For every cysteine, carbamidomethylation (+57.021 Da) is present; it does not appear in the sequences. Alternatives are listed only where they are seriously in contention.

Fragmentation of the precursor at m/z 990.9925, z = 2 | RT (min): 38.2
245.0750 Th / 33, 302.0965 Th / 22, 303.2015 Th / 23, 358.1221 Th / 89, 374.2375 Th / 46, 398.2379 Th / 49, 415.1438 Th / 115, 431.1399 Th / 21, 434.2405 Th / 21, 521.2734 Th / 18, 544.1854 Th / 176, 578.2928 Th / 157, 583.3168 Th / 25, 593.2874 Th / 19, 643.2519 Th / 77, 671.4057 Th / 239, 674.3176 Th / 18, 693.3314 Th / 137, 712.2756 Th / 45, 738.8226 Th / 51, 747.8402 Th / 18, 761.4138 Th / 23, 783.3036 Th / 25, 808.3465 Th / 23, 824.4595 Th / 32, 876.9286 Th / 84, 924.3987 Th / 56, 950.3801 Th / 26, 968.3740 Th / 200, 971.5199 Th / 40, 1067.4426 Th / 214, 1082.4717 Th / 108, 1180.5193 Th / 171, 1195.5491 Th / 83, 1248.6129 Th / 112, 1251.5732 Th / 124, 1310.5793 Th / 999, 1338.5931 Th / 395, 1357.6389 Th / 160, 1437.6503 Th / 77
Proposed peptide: VEGPLQYDASIDPSIAGVK plus a sodium ion in place of a proton (+21.982 Da), site not determined
Confidence: low
Measured neutral mass: 1979.970 Da
Peak identities: 303.2015 (y3) | 374.2375 (y4) | 671.4057 (y7) | 1357.6389 (y13) | 876.9286 (y17 2+) | 924.3987 (b8) | 1082.4717 (b10) | 1195.5491 (b11) | 1310.5793 (b12)

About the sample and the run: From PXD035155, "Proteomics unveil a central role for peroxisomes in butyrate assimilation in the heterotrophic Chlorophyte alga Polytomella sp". The sample originates from Polytomella sp. SAG 198.80. Recorded for this sample: strain: SAG 198.80; material: cells; medium: HAP medium with acetate (1 gC/L); time: exponential growth phase. The proteins were cleaved with trypsin. Instrument of acquisition: Q Exactive HF.